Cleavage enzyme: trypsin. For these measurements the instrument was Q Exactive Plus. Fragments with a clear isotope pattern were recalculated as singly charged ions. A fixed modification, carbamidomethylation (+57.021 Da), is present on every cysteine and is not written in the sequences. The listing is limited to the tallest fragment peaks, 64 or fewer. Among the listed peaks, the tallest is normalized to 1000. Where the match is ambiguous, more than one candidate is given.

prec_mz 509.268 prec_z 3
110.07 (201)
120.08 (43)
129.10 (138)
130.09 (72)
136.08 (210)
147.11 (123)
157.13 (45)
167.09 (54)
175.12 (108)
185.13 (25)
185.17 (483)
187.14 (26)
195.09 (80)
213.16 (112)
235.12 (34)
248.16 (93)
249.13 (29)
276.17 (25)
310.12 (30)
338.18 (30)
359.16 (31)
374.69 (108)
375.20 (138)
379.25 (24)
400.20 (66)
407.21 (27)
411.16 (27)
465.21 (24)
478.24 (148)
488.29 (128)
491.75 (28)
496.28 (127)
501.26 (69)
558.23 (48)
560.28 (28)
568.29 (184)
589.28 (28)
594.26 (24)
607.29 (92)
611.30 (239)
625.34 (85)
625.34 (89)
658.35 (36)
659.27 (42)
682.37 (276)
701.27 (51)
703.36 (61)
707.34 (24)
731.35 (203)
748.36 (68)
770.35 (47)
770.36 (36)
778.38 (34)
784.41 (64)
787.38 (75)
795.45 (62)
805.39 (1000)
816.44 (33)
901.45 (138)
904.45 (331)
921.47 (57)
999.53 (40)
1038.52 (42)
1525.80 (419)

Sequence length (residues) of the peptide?
It has 13 residues.

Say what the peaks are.
y1 +R at 175.12 | y3 +AE at 375.20 | y4 +I at 488.29 | y5 +H at 625.34 | y6 +G at 682.37 | y7 +L at 795.45 | b3 +RNE at 400.20 | b4++ +P at 249.13 | b5 +A at 568.29 | b6 +Y at 731.35 | b8 +LG at 901.45 | b9 +H at 1038.52 | a6 at 703.36 | parent at 1525.80 | immonium H at 110.07 | immonium Y at 136.08

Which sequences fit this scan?
RNEPAYLGHIAER (confidence 99%)

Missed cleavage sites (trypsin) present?
1 in total, after R1.

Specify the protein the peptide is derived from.
3'-5' ssDNA/RNA exonuclease TatD (tatD, A0ABD0BMK0), residues 224 to 236.